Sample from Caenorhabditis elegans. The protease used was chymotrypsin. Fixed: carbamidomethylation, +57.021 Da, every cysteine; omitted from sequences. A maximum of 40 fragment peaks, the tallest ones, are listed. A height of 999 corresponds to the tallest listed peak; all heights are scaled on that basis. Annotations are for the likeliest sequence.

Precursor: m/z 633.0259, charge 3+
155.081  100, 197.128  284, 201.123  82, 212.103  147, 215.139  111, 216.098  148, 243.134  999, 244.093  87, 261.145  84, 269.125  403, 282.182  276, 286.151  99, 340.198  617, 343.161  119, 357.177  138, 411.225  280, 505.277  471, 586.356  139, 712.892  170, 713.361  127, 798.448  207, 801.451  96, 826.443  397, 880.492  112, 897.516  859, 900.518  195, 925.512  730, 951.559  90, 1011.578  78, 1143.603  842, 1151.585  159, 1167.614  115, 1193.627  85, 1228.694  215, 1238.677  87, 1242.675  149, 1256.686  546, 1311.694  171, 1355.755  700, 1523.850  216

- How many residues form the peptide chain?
  Residue count: 17.

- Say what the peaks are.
  y2-H2O = 243.13, y2 = 261.15, int PAL = 282.18, int VQD = 343.16, int QDI = 357.18, int PALE = 411.23, b5 = 586.36, b7 = 801.45, b8 = 900.52, b10 = 1143.60, a11 = 1228.69, b11-H2O = 1238.68, b11 = 1256.69, b12 = 1355.76, b14 = 1523.85

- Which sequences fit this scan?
  - SEKKISQVQDIVPALEL (confidence 0.99)